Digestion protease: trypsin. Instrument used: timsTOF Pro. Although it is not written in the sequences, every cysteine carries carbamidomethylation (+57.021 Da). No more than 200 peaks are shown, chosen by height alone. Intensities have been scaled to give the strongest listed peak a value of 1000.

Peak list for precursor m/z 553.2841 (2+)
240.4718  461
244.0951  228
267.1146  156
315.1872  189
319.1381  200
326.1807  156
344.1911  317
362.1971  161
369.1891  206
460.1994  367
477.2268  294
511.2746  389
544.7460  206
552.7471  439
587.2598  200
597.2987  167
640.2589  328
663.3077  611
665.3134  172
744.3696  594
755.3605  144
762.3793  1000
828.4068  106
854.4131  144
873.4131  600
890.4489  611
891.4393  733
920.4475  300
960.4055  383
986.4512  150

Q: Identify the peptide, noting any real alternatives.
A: SKQVWDQSK, 99%

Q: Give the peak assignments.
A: y3 (362.1971); y4 (477.2268); y5 (663.3077); y6 (762.3793); y7 (890.4489); b3 (344.1911); b6 (744.3696); y4-NH3 (460.1994); y7-NH3 (873.4131); b3-H2O (326.1807); b7-H2O (854.4131)

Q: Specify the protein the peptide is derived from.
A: Mannose-1-phosphate guanylyltransferase (GDP) (Fjoh_0355, A5FN33), residues 212 to 220.

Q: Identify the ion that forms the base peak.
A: Peak m/z 762.3793 -> y6: the last 6 residues (VWDQSK), charge 1+.

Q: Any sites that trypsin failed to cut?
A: Total missed: 1 (after K2).